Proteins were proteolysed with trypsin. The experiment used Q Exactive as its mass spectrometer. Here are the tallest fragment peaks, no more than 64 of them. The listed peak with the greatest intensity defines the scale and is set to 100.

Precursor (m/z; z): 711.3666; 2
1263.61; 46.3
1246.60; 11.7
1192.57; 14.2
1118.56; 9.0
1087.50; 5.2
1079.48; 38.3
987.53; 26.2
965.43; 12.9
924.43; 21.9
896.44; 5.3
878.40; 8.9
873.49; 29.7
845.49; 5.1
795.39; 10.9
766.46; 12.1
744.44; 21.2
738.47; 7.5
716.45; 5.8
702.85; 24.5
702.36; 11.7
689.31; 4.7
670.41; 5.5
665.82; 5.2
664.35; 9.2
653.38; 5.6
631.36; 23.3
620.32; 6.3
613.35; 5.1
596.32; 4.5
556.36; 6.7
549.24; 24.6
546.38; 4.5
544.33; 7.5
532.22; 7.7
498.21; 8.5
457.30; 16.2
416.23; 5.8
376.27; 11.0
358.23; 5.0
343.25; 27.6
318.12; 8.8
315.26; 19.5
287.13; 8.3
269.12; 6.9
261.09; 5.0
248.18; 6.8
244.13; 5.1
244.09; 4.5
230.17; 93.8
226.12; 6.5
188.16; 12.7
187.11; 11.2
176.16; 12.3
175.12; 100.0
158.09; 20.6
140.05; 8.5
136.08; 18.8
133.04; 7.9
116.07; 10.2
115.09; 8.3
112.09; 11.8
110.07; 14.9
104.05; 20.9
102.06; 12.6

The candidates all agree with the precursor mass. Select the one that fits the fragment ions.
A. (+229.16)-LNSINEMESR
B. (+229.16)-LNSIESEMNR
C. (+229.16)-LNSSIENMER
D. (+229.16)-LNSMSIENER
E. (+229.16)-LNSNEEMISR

C fits best. In terms of matched b and y ions, the counts are 7 for A, 9 for B, 13 for C, 8 for D and 7 for E.

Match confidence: 99%
Fragment ions:
102.06 → immonium E
104.05 → immonium M
112.09 → immonium R-NH3
158.09 → y1-NH3
175.12 → y1
230.17 → whole tag
244.09 → internal EN
261.09 → internal ME
287.13 → y2-NH3
315.26 → a1
343.25 → b1
457.30 → b2
532.22 → y4-NH3
544.33 → b3
549.24 → y4
613.35 → b4-H2O
631.36 → b4
702.36 → parent-H2O 2+
702.85 → parent-NH3 2+
716.45 → a5
744.44 → b5
845.49 → a6
873.49 → b6
878.40 → y7
965.43 → y8
987.53 → b7
1079.48 → y9
1118.56 → b8